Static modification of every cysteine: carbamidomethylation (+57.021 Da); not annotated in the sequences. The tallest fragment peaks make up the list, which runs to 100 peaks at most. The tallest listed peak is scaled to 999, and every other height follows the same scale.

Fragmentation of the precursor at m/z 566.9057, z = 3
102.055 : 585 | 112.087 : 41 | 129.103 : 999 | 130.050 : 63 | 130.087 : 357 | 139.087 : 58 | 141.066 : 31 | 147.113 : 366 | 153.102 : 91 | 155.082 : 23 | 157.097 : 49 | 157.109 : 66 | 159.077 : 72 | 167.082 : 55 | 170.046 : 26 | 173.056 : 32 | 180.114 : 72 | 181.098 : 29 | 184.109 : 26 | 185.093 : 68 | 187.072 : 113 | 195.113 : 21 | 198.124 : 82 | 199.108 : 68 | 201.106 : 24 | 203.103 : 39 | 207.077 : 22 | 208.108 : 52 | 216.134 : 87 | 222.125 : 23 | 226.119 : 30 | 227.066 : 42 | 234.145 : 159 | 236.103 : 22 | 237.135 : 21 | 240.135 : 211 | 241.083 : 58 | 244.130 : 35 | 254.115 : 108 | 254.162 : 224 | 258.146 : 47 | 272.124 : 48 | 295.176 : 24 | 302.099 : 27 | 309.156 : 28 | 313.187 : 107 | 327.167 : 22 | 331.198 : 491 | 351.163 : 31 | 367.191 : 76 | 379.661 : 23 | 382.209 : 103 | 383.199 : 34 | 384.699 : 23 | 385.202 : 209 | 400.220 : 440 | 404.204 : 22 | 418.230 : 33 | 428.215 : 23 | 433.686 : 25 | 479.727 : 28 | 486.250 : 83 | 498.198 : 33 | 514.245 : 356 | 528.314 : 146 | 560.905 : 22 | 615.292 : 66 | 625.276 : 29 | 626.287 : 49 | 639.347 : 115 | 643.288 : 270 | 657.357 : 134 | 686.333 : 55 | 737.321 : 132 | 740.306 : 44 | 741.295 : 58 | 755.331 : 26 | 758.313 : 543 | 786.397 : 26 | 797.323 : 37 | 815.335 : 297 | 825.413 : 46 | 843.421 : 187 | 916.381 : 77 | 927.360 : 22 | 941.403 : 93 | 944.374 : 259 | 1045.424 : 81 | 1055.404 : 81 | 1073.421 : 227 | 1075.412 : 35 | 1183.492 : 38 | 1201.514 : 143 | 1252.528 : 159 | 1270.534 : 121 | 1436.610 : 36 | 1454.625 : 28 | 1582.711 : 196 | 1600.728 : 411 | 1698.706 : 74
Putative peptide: EDSM[Oxidation]DREPRESM[Oxidation]GK (prob. 60%)
Precursor neutral mass: 1697.695 Da
Annotated peaks: 147.113: y1; 351.163: y3; 1454.625: y12; 129.103: y1-H2O; 130.087: y1-NH3; 1436.610: y12-H2O; 227.066: b2-H2O; 102.055: a1; 560.905: precursor-H2O 3+; 1698.706: precursor; 112.087: imm(R-NH3)

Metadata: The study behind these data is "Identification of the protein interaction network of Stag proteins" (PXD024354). The sample was obtained from Homo sapiens. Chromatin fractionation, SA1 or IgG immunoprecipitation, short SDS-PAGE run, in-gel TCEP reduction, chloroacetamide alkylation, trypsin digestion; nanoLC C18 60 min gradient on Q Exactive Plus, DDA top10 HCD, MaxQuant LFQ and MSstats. Protease used: trypsin. Multiply charged fragments may be listed at their singly charged m/z, since the data were charge-deconvoluted.